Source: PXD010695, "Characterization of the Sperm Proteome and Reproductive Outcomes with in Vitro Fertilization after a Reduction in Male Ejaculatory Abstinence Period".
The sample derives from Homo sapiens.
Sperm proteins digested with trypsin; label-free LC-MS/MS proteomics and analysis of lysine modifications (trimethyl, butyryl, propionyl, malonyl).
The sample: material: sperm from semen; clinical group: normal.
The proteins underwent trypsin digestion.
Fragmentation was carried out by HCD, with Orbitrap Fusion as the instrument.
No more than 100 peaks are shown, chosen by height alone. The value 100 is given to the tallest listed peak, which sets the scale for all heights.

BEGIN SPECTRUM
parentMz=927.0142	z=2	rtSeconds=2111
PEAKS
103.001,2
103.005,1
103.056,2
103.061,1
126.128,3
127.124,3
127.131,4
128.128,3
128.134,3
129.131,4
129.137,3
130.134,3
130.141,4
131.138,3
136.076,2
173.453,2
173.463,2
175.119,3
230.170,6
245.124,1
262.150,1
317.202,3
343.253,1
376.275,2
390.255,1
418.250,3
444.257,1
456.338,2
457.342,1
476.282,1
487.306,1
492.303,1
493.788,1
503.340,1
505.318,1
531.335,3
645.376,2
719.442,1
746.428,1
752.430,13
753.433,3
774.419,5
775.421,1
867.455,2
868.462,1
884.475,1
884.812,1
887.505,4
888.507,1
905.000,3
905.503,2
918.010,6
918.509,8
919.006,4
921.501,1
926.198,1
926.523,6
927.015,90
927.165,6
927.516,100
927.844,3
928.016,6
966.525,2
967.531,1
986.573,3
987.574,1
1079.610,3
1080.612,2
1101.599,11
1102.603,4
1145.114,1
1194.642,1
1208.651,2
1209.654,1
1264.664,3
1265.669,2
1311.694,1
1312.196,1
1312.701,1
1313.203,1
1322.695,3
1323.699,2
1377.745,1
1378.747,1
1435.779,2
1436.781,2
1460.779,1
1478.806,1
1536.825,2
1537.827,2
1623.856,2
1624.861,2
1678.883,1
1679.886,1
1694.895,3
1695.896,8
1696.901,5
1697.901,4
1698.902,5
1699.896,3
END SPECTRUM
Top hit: [+229.1629]-STLNELVDYITISR
Est. probability: 0.99
Monoisotopic mass: 1852.0145 Da | Intensity explained: 81% | Species: Homo sapiens
Assigned peaks: 126.128 (tag reporter) | 127.124 (tag reporter) | 127.131 (tag reporter) | 128.128 (tag reporter) | 128.134 (tag reporter) | 129.131 (tag reporter) | 129.137 (tag reporter) | 130.134 (tag reporter) | 130.141 (tag reporter) | 131.138 (tag reporter) | 136.076 (immonium Y) | 175.119 (y(1)) | 230.170 (cleaved tag) | 245.124 (y(2)-NH3) | 262.150 (y(2)) | 317.202 (b(1)) | 390.255 (a(2)) | 418.250 (b(2)) | 476.282 (y(4)) | 503.340 (a(3)) | 531.335 (b(3)) | 645.376 (b(4)) | 746.428 (a(5)) | 752.430 (y(6)) | 753.433 (y(6) M+1) | 774.419 (b(5)) | 775.421 (b(5) M+1) | 867.455 (y(7)) | 868.462 (y(7) M+1) | 887.505 (b(6)) | 888.507 (b(6) M+1) | 918.010 (precursor-H2O++) | 918.509 (precursor-NH3++) | 919.006 (precursor-NH3++ M+1) | 927.015 (precursor++) | 927.516 (precursor++ M+1) | 928.016 (precursor++ M+2) | 966.525 (y(8)) | 967.531 (y(8) M+1) | 986.573 (b(7)) | 987.574 (b(7) M+1) | 1079.610 (y(9)) | 1080.612 (y(9) M+1) | 1101.599 (b(8)) | 1102.603 (b(8) M+1) | 1208.651 (y(10)) | 1209.654 (y(10) M+1) | 1264.664 (b(9)) | 1265.669 (b(9) M+1) | 1322.695 (y(11)) | 1323.699 (y(11) M+1) | 1377.745 (b(10)) | 1378.747 (b(10) M+1) | 1435.779 (y(12)) | 1436.781 (y(12) M+1) | 1460.779 (b(11)-H2O) | 1478.806 (b(11)) | 1536.825 (y(13)) | 1537.827 (y(13) M+1)